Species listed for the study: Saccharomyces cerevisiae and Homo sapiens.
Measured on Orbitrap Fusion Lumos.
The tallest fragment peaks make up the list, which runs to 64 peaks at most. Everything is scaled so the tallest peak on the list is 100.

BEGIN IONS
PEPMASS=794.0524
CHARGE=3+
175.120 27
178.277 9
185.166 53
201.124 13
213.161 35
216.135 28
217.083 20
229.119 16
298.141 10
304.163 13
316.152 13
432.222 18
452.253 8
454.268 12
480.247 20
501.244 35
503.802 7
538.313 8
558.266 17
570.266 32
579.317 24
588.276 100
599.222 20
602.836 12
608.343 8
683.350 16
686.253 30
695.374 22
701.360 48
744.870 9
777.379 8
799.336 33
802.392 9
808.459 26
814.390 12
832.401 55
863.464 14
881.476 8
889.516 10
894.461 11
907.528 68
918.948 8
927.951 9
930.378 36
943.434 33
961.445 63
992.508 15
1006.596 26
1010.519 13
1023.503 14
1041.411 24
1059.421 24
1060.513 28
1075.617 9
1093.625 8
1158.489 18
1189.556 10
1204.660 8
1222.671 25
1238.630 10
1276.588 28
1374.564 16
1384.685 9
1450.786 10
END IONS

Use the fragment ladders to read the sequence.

Precursor record: m/z 794.0524 | charge 3+ | neutral mass 2379.135 Da.

We read the y series from the C-terminus, starting from water plus a proton (19.018):
y1 175.120: +156.102 = R
y2 304.163: +129.043 = E
y3 432.222: +128.059 = Q
y4 599.222: +167.000 = S(+79.97)
y5 686.253: +87.031 = S
y6 799.336: +113.083 = L/I
y7 930.378: +131.042 = M
y8 1059.421: +129.043 = E
y9 1158.489: +99.068 = V
y11 1374.564: +216.075 = a gap that could be D + T, or E + S
Taking the last y ion from MH+ leaves 1005.58 = unidentified residues

Reading the b ions from the N-terminus, with a proton (1.007) as the start:
b2 213.161: +212.154 = a gap that could be L/I + V
b 808.459: +595.298 = unidentified residues
b 907.528: +99.069 = V
b 1006.596: +99.068 = V
b 1093.625: +87.029 = S
b 1222.671: +129.046 = E
b 1450.786: +228.115 = a gap that could be D + L/I, or E + V

What the steps support is (212.154 Da)(595.298 Da)VVSEVEMLSS(ph)QER; they leave the rest open. Any L could be I.

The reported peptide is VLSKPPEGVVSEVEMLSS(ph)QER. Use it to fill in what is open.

212.154 = VL (calculated 212.152)
595.298 = SKPPEG (calculated 595.297)
Calculated mass 2379.139 Da; observed 2379.135 Da.

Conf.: 0.98
Fragment annotation:
175.120,y1
185.166,a2
201.124,int. LS
213.161,b2
216.135,int. SK
217.083,int. SE
229.119,int. EV
298.141,int. VSE-H2O
304.163,y2
316.152,int. VSE
432.222,y3
452.253,int. KPPE
454.268,b9^2
480.247,int. PPEGV
501.244,y4-H3PO4
503.802,b10^2
538.313,b11-H2O^2
579.317,int. PPEGVV
588.276,y5-H3PO4
599.222,y4
602.836,b12-H2O^2
686.253,y5
701.360,y6-H3PO4
799.336,y6
808.459,b8
832.401,y7-H3PO4
889.516,b9-H2O
907.528,b9
927.951,y17-H3PO4^2
930.378,y7
961.445,y8-H3PO4
1006.596,b10
1041.411,y8-H2O
1059.421,y8
1060.513,y9-H3PO4
1075.617,b11-H2O
1093.625,b11
1158.489,y9
1189.556,y10-H3PO4
1204.660,b12-H2O
1222.671,b12
1276.588,y11-H3PO4
1374.564,y11
1450.786,b14